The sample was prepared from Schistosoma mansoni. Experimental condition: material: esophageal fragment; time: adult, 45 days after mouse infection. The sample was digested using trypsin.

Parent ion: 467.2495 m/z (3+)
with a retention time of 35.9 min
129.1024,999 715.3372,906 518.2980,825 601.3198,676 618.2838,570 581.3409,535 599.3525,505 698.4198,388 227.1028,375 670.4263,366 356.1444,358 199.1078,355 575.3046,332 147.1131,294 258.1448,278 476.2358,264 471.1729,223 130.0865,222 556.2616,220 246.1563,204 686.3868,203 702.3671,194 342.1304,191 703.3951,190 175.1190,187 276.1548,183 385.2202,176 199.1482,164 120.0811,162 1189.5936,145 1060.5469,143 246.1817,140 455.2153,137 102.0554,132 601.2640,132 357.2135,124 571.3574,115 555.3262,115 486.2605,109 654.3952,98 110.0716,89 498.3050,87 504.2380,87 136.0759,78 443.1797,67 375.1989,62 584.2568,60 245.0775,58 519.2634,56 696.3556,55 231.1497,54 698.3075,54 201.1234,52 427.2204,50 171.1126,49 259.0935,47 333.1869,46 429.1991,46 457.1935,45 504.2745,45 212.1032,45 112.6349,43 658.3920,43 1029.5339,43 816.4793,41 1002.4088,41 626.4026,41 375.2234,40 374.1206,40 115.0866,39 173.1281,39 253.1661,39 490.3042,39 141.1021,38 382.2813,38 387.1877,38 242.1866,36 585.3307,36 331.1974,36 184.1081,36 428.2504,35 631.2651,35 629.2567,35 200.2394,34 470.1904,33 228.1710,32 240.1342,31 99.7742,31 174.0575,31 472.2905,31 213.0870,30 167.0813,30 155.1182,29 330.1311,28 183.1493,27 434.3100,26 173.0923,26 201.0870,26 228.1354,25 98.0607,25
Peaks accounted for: y1 at 147.1131, y2 at 276.1548, y4 at 476.2358, y5 at 575.3046, y6 at 703.3951, y7 at 816.4793, y9 at 1060.5469, y10 at 1189.5936, b4 at 455.2153, b5 at 584.2568, y1-H2O at 129.1024, y1-NH3 at 130.0865, y2-H2O at 258.1448, y3-H2O at 387.1877, a2 at 183.1493, a4 at 427.2204, a5 at 556.2616, imm(E) at 102.0554
Top hit: LPEDELKVAEEK (99%)
Molecular formula: C61H102N14O23; Calculated monoisotopic mass: 1398.7242 Da; Share of listed intensity explained: 26%; Bond coverage: 9 of 11; Observed mass: 1398.727 Da